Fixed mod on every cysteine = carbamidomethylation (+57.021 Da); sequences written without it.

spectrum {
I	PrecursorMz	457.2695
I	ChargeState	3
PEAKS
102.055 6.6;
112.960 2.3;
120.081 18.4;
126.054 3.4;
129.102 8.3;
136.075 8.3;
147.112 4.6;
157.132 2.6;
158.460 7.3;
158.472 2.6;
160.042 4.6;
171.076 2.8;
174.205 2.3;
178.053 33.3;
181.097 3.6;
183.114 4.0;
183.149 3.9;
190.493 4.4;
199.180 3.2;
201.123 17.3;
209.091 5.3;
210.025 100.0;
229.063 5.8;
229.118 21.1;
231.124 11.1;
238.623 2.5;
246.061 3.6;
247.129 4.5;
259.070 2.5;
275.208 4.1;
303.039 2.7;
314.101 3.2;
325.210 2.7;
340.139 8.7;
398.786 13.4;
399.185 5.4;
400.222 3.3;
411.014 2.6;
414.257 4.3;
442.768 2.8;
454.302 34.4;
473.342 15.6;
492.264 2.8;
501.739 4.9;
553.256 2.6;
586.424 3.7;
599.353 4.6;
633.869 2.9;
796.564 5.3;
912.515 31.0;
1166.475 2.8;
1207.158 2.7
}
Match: ESDIEPLIVVKK, probability 0.90
Molecular formula: C62H108N14O20
Monoisotopic mass: 1368.7864 Da
Mass error: +0.2 ppm
Matched intensity: 22%
Bond coverage: 6 of 11
From protein: Bifunctional glutathionylspermidine synthetase/amidase (gss, P0AES0)
Location: 608-619
Order not fixed by the main ion series: S2-E5, P6-L7
Fragment ions: 147.112 (y(1)), 275.208 (y(2)), 473.342 (y(4)), 586.424 (y(5)), 796.564 (y(7)), 398.786 (y(7)²⁺), 414.257 (y(11)³⁺), 129.102 (y(1)-H2O), 454.302 (y(8)-H2O²⁺), 314.101 (b(3)-H2O), 102.055 (a(1))

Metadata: The sample under study is from Escherichia coli. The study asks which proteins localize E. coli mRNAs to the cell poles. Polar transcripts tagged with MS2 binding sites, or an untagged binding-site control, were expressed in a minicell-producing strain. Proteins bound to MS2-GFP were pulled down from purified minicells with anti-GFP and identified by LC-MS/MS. The sample: strain: chi1488 (minicell-producing); material: minicells (cell poles); extract: anti-GFP pull-down of MS2-GFP-bound RNA, on-bead tryptic digest. Proteins were digested with trypsin. For these measurements the instrument was Q Exactive Plus. The peak lists were processed by MaxQuant, which moves fragments of known charge to their 1+ m/z.